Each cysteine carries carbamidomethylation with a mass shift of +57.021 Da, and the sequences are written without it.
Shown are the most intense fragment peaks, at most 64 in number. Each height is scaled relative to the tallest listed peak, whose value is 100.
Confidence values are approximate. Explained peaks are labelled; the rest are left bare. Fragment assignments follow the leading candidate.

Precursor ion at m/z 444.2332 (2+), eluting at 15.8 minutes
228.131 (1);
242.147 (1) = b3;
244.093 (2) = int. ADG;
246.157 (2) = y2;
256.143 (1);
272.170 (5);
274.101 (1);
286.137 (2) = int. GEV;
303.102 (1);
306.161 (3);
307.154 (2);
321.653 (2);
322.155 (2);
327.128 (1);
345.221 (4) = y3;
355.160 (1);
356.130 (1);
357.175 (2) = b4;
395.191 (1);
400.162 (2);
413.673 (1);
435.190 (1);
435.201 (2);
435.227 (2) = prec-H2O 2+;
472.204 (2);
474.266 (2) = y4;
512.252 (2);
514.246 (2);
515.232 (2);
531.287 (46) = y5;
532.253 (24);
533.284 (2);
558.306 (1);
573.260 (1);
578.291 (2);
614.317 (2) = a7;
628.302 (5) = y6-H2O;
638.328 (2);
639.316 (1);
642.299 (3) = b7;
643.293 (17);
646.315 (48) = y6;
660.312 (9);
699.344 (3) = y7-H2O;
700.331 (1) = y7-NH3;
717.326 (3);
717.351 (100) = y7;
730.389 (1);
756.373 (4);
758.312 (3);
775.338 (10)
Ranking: {"GIADGEVAR": "very strong"}
Modified residues: none
Chemical formula: C36H62N12O14
Error: +1.1 ppm
Cleavages seen: 6 of 8
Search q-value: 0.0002
From protein: Conserved hypothetical cytosolic protein (CCNA_03401, A0A0H3CET9)
Location: 38-46
Residues the ladder does not order: G1-I2, A8-R9

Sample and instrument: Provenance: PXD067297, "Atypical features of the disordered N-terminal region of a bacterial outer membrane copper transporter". The sample comes from Caulobacter vibrioides NA1000. Sample details: strain: NA1000; medium: PYE. Enzyme used for proteolysis: trypsin. The peptides were measured on timsTOF Pro.